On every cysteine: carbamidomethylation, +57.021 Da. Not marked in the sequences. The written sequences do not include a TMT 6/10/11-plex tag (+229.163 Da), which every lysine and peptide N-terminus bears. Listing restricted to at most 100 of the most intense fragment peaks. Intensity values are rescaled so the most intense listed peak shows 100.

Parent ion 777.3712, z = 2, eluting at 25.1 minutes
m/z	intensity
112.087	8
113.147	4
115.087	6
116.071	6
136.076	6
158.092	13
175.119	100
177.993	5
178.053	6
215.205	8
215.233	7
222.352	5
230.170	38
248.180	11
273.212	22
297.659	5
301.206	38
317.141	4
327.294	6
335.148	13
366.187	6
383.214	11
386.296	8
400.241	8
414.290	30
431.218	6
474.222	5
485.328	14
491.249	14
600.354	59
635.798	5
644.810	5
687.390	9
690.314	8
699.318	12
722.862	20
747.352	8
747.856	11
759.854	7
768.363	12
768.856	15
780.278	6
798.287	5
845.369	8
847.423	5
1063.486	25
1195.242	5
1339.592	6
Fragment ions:
mz,ion
175.119,y1
600.354,b4
301.206,b1
230.170,cleaved tag
414.290,b2
1063.486,b8
273.212,a1
768.856,prec-NH3^2
491.249,y3
485.328,b3
158.092,y1-NH3
768.363,prec-H2O^2
687.390,b5
690.314,b10^2
112.087,Imm-R-NH3
386.296,a2
847.423,b6
474.222,y3-NH3
317.141,int. CR
Rank 1: ALADSCTDCRR
Assignment confidence: 0.99
PTMs: only the fixed ones
Elemental formula: C57[13C]4H105N20[15N]O22S2
Theoretical neutral mass: 1552.7289 Da
Cleavages seen: 8 of 10
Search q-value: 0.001
Neutral mass: 1552.728 Da
Residues the ladder does not order: T7-D8, C9-R10

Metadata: The proteins had been digested by trypsin.